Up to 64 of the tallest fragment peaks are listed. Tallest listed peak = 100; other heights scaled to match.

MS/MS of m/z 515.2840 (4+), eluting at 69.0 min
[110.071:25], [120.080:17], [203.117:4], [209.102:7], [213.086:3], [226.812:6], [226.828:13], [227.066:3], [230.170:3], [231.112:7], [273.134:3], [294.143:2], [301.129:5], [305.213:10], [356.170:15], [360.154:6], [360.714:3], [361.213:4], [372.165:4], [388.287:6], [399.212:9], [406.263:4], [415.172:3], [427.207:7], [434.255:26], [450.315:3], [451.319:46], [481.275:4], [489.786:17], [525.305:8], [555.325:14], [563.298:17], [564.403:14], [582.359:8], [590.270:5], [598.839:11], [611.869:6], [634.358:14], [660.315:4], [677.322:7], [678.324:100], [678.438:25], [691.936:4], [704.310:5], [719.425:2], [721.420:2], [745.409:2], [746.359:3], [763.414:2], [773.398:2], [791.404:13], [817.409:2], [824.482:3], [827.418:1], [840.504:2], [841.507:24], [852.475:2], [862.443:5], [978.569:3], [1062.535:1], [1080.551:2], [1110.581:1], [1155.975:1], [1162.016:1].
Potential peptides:
1) (+304.21)-EEDLAFAHYNLK(+304.21) (confident)
PTMs: a TMTpro tag on the N-terminus and a TMTpro tag on K12
Molecular formula: C82[13C]14H146N18[15N]4O27
Monoisotopic mass: 2057.1079 Da
Share of listed intensity explained: 76%
Source protein: Acyl-coenzyme A dehydrogenase (Bd2174, Q6ML47)
Residues: 645-656
Residues whose order the peaks leave open: none
Assignments: 110.071: immonium H | 120.080: immonium F | 209.102: internal-AH | 273.134: internal-HY-CO | 301.129: internal-HY | 305.213: cleaved tag | 356.170: internal-FAH | 372.165: internal-AHY | 406.263: a1 | 415.172: internal-HYN | 427.207: internal-AFAH | 434.255: b1 | 451.319: y1 | 481.275: y5-NH3++ | 489.786: y5++ | 525.305: y6++ | 563.298: b2 | 564.403: y2 | 598.839: y7++ | 634.358: y8++ | 660.315: b3-H2O | 678.324: b3 | 678.438: y3 | 763.414: a4 | 773.398: b4-H2O | 791.404: b4 | 824.482: y4-NH3 | 841.507: y4 | 862.443: b5 | 978.569: y5 | 1062.535: b7-H2O | 1080.551: b7

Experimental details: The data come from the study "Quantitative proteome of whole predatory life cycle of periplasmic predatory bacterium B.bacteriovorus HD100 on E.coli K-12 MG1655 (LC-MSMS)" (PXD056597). The sample was sourced from Bdellovibrio bacteriovorus HD100. The sample: strain: HD100 and K-12 MG1655; material: cell pellet; genotype: wild type; medium: Ca/HEPES buffer. Digestion enzyme: trypsin. The mass spectrometer was Orbitrap Fusion Lumos.